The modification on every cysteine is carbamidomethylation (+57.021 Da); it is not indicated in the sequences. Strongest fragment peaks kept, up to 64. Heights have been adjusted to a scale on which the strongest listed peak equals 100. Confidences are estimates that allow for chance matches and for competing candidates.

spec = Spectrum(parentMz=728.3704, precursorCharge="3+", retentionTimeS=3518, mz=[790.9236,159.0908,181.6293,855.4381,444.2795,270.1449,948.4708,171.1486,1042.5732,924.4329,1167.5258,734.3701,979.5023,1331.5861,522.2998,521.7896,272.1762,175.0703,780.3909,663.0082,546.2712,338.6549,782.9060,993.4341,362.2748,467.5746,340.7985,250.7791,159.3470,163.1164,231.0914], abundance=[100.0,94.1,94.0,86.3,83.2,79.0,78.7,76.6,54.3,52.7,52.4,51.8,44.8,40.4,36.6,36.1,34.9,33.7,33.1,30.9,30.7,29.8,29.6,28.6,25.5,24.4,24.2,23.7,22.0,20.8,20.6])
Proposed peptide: SSLWEINNFINHFHPTVK - 90%
PTMs: none
Monoisotopic mass: 2182.0960 Da
Precursor error: -3.0 ppm
Bonds covered: 7 of 17
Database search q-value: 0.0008
Neutral mass: 2182.089 Da
Peaks accounted for: 444.2795 is y4 | 979.5023 is y8 | 734.3701 is y12 2+ | 790.9236 is y13 2+ | 855.4381 is y14 2+ | 948.4708 is y15 2+ | 175.0703 is b2 | 270.1449 is b3-H2O | 159.0908 is immonium W

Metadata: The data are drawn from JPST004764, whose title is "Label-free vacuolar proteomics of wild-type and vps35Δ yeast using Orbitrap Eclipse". The sample is from Saccharomyces cerevisiae. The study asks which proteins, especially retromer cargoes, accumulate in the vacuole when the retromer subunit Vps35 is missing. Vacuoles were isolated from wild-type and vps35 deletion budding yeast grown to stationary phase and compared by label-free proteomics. Recorded for this sample: strain: BY4741; material: isolated vacuoles; genotype: wild type; time: stationary phase. Protein digestion was performed with trypsin. For these measurements the instrument was Orbitrap Eclipse and fragmentation was done by HCD.